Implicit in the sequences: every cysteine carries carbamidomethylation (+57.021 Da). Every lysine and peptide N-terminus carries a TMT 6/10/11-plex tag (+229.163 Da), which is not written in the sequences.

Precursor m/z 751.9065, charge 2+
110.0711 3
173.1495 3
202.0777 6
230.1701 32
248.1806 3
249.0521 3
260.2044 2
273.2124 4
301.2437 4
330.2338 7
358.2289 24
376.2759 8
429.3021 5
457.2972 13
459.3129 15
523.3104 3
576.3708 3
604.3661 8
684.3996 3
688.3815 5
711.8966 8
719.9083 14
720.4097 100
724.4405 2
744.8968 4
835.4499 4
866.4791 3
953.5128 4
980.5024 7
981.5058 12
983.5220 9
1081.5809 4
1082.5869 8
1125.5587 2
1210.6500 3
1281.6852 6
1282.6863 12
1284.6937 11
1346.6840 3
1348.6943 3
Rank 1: QVFFNDM(ox)K (near certain)
Molecular formula: C63[13C]8H109N13[15N]2O18S | Calculated monoisotopic mass: 1501.8005 Da | Explained intensity: 41% | Order taken from the database: F4-D6
What each peak is: 230.17 cleaved tag, 330.23 a1, 358.23 b1, 376.28 y1, 429.30 a2, 457.30 b2, 459.31 y2-CH4SO, 523.31 y2, 576.37 a3, 604.37 b3, 688.38 y4-CH4SO, 719.91 p-CH4SO(2+), 835.45 y5-CH4SO, 980.50 b6, 1081.58 y7-CH4SO

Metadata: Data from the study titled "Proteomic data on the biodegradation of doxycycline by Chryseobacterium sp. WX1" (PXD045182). Sample organism: Chryseobacterium sp. P567. Recorded for this sample: strain: WX1; material: cells; time: 24 h; medium: doxycycline degradation medium. Peptides were produced with trypsin as the protease. Fragmentation was carried out by HCD, with Orbitrap Exploris 480 as the instrument.